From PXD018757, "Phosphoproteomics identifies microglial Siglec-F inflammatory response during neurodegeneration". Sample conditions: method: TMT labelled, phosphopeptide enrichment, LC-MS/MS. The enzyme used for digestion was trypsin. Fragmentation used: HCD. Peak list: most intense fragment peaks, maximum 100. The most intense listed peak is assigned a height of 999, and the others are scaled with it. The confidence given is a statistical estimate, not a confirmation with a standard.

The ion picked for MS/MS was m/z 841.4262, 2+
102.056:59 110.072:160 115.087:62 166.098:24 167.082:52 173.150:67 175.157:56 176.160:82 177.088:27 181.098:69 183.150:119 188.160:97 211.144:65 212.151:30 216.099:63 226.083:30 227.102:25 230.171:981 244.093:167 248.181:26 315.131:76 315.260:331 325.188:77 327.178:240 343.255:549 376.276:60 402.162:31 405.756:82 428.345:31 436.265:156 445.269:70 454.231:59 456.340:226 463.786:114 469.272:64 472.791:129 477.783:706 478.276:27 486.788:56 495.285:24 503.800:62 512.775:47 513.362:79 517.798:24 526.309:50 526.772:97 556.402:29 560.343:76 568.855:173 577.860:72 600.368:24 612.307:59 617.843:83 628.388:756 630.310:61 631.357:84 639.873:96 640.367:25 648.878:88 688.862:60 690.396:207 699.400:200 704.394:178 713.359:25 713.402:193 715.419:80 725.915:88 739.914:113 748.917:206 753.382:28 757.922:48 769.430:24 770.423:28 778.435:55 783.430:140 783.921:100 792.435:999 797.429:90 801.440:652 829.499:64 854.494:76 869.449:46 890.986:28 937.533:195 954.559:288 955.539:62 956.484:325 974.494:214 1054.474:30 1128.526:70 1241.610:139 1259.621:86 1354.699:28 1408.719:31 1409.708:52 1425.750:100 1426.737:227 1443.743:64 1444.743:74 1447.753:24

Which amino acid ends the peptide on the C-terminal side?
Serine [S].

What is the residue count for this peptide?
It has 13 residues.

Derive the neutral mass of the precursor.
It comes to 1680.838 Da, via (m/z − 1.00728) × 2.

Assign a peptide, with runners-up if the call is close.
[TMT6plex]-LLGDSRT[Phospho]PINEAS (99%)

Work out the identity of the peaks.
177.09: y2; 630.31: y6; 343.26: b1; 456.34: b2; 513.36: b3; 628.39: b4; 715.42: b5; 436.27: b6^2; 526.77: b7^2; 688.86: b10^2; 753.38: b11^2; 402.16: y4-H2O; 869.45: y8-H3PO4; 956.48: y9-H3PO4; 1128.53: y11-H3PO4; 1241.61: y12-H3PO4; 854.49: b6-NH3; 954.56: b7-H3PO4; 477.78: b7-H3PO4^2; 526.31: b8-H3PO4^2; 639.87: b10-H3PO4^2; 704.39: b11-H3PO4^2; 739.91: b12-H3PO4^2; 315.26: a1; 428.35: a2; 792.44: prec-H3PO4^2; 183.15: int(PI-CO); 211.14: int(PI); 216.10: int(NE-CO); 226.08: int(NE-H2O); 244.09: int(NE); 315.13: int(NEA); 325.19: int(PIN); 454.23: int(PINE); 102.06: E immonium; 230.17: tag ion

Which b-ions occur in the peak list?
b1, b2, b3, b4, b5, b6, b7, b10 and b11.

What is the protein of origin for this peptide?
Solute carrier family 35 member F6 (Slc35f6, Q8VE96), residues 360 to 372.

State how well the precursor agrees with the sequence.
From the calculated m/z, 841.4216, an error of +5.5 ppm follows.

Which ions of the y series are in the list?
y2 and y6.